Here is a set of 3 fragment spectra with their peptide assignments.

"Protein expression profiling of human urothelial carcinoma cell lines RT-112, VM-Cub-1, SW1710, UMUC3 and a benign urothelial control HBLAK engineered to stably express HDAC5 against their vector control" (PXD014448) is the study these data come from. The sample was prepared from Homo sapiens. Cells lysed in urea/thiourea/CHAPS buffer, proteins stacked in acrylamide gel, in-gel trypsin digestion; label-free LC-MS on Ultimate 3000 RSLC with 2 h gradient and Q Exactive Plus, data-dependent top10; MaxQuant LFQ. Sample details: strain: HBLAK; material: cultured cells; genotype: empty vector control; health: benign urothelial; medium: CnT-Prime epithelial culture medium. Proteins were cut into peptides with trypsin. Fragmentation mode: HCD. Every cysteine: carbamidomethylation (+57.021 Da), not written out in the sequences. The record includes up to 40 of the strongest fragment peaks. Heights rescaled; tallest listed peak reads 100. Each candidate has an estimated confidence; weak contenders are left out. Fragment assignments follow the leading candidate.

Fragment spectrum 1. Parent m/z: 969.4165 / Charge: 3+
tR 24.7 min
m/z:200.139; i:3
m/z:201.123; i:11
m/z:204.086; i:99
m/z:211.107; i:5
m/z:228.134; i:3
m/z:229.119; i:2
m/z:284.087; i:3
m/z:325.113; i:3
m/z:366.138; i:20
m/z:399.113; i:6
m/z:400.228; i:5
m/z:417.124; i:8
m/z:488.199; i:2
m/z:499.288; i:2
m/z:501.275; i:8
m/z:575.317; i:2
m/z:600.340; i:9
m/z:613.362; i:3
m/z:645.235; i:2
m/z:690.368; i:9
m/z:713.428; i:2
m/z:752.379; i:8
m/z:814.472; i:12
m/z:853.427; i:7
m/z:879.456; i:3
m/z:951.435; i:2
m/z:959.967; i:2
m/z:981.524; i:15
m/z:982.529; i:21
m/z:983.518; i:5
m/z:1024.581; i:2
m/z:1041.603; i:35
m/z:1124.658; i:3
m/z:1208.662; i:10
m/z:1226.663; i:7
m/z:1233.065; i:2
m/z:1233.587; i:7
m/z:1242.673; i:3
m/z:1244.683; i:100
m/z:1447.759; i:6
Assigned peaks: y4 (400.228), y5 +T (501.275), y6 +V (600.340), y7 +I (713.428), y8 +T (814.472), b2 +NI (228.134), b2-NH3 (211.107), a2 (200.139), HexNAc oxonium (204.086), HexHexNAc oxonium (366.138), Y0 (1041.603), Y1 (1244.683), Y2 (1447.759), VT internal (201.123)
Proposed peptide: N[Glycan:HexNAc2Hex9]ITIVTGAPR
Chance of being right: 90%
Monoisotopic mass: 2905.2320 Da | Error: -1.5 ppm | Intensity explained: 69% | Protein match: Integrin alpha-3 (ITGA3, P26006) | Location: 265-274 | Species: Homo sapiens

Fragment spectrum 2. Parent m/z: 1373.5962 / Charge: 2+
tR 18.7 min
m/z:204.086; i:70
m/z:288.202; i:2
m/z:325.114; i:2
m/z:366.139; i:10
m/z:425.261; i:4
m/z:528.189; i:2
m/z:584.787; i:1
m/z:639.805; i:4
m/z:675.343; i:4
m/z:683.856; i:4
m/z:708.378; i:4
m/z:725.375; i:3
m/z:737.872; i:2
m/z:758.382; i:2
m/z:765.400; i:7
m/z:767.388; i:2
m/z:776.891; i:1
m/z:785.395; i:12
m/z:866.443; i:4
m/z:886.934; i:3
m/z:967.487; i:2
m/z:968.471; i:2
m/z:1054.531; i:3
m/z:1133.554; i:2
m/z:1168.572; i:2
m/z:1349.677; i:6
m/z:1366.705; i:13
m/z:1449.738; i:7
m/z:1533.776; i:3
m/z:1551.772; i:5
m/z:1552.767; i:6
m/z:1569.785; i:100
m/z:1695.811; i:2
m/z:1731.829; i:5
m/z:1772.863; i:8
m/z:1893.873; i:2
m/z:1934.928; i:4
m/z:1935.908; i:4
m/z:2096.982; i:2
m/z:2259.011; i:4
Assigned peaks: y2 +LR (288.202), y3 +H (425.261), y6 +PGE (708.378), y7 +G (765.400), y8 +T (866.443), y9 +T (967.487), y10 +S (1054.531), y11 +N (1168.572), y11²⁺ (584.787), HexNAc oxonium (204.086), HexHexNAc oxonium (366.139), Hex2HexNAc oxonium (528.189), Y0²⁺ (683.856), Y1²⁺ (785.395), Y2²⁺ (886.934), Y0 (1366.705), Y1 (1569.785), Y2 (1772.863), Y3 (1934.928), Y4 (2096.982), Y5 (2259.011)
Proposed peptide: VVN[Glycan:HexNAc2Hex6]STTGPGEHLR selected as M+1
Chance of being right: 90%
Monoisotopic mass: 2744.1758 Da | Intensity explained: 81% | Protein match: Thrombospondin-1 (THBS1, P07996) | Location: 1065-1077 | Species: Homo sapiens

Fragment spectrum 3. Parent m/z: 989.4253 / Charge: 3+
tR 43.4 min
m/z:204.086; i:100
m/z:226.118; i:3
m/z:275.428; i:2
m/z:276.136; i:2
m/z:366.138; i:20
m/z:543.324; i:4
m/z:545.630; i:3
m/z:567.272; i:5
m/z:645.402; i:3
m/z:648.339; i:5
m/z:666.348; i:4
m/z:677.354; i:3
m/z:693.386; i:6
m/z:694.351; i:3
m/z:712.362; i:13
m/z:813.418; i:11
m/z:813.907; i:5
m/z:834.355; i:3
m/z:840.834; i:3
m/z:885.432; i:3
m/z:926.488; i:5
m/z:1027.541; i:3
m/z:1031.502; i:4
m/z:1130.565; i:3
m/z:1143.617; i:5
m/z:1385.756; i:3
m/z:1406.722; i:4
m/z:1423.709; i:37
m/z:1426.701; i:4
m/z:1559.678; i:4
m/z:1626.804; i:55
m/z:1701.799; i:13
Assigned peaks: y5 (567.272), y6 +V (666.348), y7 +F (813.418), y8 +L (926.488), y9 +T (1027.541), y12²⁺ +PNG (648.339), b3 +AGP (226.118), HexNAc oxonium (204.086), HexHexNAc oxonium (366.138), Y0²⁺ (712.362), Y1²⁺ (813.907), Y0 (1423.709), Y1 (1626.804)
Proposed peptide: AGPN[Glycan:HexNAc2Hex7]GTLFVADAYK selected as M+2
Chance of being right: 90%
Monoisotopic mass: 2963.2428 Da | Intensity explained: 78% | Protein match: Adipocyte plasma membrane-associated protein (APMAP, Q9HDC9) | Location: 157-170 | Species: Homo sapiens